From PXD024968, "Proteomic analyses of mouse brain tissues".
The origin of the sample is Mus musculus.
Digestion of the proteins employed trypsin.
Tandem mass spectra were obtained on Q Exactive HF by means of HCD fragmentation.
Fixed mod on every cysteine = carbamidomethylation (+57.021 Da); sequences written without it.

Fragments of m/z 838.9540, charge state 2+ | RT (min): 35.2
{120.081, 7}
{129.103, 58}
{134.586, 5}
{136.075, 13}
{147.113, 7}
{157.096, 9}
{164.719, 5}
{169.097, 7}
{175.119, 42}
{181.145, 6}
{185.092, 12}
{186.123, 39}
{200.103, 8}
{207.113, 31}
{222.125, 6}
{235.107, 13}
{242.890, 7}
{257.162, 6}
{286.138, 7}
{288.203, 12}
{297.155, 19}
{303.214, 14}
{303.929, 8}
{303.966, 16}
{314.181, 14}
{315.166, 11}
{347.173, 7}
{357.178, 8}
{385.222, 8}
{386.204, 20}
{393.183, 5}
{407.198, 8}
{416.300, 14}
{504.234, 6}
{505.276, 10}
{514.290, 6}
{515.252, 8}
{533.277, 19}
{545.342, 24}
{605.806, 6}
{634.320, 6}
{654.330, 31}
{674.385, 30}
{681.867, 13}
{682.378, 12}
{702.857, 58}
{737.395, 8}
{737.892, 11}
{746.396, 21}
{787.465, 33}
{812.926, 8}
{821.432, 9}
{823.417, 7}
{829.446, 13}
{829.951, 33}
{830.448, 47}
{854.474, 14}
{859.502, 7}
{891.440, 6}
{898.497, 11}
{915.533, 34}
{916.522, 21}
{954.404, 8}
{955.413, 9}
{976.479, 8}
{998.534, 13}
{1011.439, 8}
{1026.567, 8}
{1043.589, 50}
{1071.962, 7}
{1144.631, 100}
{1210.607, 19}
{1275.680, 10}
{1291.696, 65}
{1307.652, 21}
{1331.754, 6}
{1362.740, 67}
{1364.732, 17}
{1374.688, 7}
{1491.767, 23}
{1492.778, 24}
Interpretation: GKQ[Deamidated]AFTQQIEELKR
Conf.: near certain
Formula: C73H121N21O24
Bonds covered: 12 of 13
Precursor neutral mass: 1675.893 Da
Order taken from the database: G1-K2
Ion assignments: y1 at 175.12, y2 at 303.21, y3 at 416.30, y4 at 545.34, y5 at 674.39, y6 at 787.47, y7 at 915.53, y8 at 1043.59, y9 at 1144.63, y10 at 1291.70, y11 at 1362.74, y11(2+) at 681.87, y12 at 1491.77, y12(2+) at 746.40, b2 at 186.12, b3 at 315.17, b4 at 386.20, b5 at 533.28, b6 at 634.32, b12 at 1374.69, y7-NH3 at 898.50, y8-NH3 at 1026.57, y12-H2O(2+) at 737.40, y12-NH3(2+) at 737.89, b2-NH3 at 169.10, b3-H2O at 297.16, b5-H2O at 515.25, a5 at 505.28, precursor-H2O(2+) at 829.95, precursor-NH3(2+) at 830.45, Imm-F at 120.08, y12 13C at 1492.78